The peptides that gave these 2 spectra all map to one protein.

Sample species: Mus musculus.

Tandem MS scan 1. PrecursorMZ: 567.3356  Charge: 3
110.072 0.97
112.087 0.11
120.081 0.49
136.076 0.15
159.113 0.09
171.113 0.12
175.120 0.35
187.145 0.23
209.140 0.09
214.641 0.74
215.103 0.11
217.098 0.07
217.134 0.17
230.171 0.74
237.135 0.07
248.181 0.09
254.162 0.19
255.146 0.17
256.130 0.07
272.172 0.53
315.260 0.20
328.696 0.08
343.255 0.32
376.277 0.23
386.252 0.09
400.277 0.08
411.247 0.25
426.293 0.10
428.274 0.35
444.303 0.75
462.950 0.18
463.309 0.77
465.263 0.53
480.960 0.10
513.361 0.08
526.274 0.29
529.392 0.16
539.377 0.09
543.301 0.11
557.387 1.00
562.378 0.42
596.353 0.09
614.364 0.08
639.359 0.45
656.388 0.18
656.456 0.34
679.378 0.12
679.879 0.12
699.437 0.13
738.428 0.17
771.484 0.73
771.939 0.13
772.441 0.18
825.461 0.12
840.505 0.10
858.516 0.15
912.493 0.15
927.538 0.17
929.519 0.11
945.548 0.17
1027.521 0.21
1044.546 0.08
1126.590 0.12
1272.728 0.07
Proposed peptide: (tmt)-LTIVN(deam)SSVLDRPR, probability 99%
Ion assignments: 557.387 (b3), 444.303 (b2), 230.171 (intact tag), 214.641 (y3 2+), 771.484 (b5), 465.263 (y8 2+), 272.172 (y2), 639.359 (y5-NH3), 428.274 (y3), 175.120 (y1), 656.456 (b4), 343.255 (b1), 526.274 (y4-NH3), 411.247 (y3-NH3), 1027.521 (y9-NH3), 315.260 (a1), 254.162 (y2-H2O), 656.388 (y5), 927.538 (b7-H2O), 738.428 (y6-NH3), 945.548 (b7), 255.146 (y2-NH3), 529.392 (a3), 858.516 (b6), 912.493 (y8-NH3), 1126.590 (y10-NH3), 825.461 (y7-NH3), 679.879 (y12 2+ iso1), 679.378 (y12 2+), 929.519 (y8), 112.087 (imm. R-NH3), 543.301 (y4), 215.103 (internal VN(deam)), 840.505 (b6-H2O), 426.293 (b2-H2O), 539.377 (b3-H2O), 328.696 (y5 2+), 1044.546 (y9), 1272.728 (b10)

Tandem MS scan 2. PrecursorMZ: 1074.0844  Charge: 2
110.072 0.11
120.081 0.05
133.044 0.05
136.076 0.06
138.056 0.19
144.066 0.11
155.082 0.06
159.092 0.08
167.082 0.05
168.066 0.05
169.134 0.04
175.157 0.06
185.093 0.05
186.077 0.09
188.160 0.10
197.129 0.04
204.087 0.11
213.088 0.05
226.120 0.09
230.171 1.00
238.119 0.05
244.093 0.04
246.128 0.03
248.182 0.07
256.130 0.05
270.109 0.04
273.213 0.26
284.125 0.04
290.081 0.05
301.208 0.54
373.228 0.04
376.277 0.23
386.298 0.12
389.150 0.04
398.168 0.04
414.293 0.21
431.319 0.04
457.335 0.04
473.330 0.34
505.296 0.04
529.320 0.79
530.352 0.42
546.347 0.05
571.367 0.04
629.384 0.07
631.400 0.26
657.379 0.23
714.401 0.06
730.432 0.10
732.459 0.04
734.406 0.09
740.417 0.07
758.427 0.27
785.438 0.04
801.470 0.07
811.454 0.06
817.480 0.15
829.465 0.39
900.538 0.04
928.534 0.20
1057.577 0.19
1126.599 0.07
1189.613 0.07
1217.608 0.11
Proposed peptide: (tmt)-AIN(deam)QTAVEC(cam)IWTGPK(tmt), probability 99%
Ion assignments: 230.171 (intact tag), 529.320 (b3), 301.208 (b1), 530.352 (y3), 829.465 (b6), 473.330 (y2), 758.427 (b5), 631.400 (y4), 273.213 (a1), 657.379 (b4), 376.277 (y1), 414.293 (b2), 928.534 (b7), 1057.577 (b8), 817.480 (y5), 386.298 (a2), 1217.608 (b9), 730.432 (a5), 159.092 (imm. W), 801.470 (a6), 740.417 (b5-H2O), 629.384 (a4), 1189.613 (a9), 811.454 (b6-H2O), 155.082 (internal GP), 133.044 (imm. C(cam)), 256.130 (internal TGP), 238.119 (internal TGP-H2O), 290.081 (internal EC(cam)), 244.093 (internal N(deam)Q), 900.538 (a7), 389.150 (internal VEC(cam))

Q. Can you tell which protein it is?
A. Sortilin-related receptor (Sorl1, O88307).